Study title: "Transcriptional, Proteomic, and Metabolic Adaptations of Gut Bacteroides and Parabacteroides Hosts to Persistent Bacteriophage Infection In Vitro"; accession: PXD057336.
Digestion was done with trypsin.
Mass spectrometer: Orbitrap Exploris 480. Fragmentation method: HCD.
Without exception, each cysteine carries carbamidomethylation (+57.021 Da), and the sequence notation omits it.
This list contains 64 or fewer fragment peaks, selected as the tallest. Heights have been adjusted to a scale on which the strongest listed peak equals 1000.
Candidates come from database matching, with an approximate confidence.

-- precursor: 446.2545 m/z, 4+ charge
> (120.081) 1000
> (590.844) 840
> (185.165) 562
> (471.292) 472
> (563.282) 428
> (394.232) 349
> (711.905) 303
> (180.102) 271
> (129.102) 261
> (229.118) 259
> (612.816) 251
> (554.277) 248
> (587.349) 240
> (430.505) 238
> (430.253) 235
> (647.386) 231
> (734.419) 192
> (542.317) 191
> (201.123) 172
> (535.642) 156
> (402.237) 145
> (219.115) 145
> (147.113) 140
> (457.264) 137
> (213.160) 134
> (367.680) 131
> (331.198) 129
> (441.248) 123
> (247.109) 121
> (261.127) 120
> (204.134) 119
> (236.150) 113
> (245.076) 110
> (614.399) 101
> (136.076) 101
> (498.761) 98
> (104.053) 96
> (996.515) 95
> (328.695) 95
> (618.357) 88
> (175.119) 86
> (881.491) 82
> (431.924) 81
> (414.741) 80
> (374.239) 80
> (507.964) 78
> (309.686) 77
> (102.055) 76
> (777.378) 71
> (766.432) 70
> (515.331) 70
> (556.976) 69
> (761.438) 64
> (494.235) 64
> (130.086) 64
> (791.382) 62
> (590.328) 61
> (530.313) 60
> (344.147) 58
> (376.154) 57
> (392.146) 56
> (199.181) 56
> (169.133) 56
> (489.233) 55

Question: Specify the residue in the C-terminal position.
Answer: Arginine, written R.

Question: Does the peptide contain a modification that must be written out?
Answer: Yes, the following: oxidation on M2.

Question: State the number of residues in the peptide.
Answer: Its length is 15 residues.

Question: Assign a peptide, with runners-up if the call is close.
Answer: {"IM[Oxidation]VELPGIKEPERVR": "99%"}

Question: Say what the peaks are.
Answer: {"y1": 175.119, "y5^2": 328.695, "y7^2": 457.264, "y9^2": 542.317, "y10^2": 590.844, "y10^3": 394.232, "y11^2": 647.386, "y11^3": 431.924, "y12^2": 711.905, "y13^2": 761.438, "y13^3": 507.964, "y14^3": 556.976, "b2": 261.127, "b4": 489.233, "precursor-64^4": 430.253, "int. M[Oxidation]VE": 376.154, "immonium E": 102.055, "immonium M": 104.053, "precursor-64^4 iso1": 430.505}
Another precursor seems to contribute: LVEDFFGKAPSK [z=3] - y1 147.113, b2 213.160, y3 331.198, y4 402.237, y6 587.349, y7 734.419, y8 881.491, y9 996.515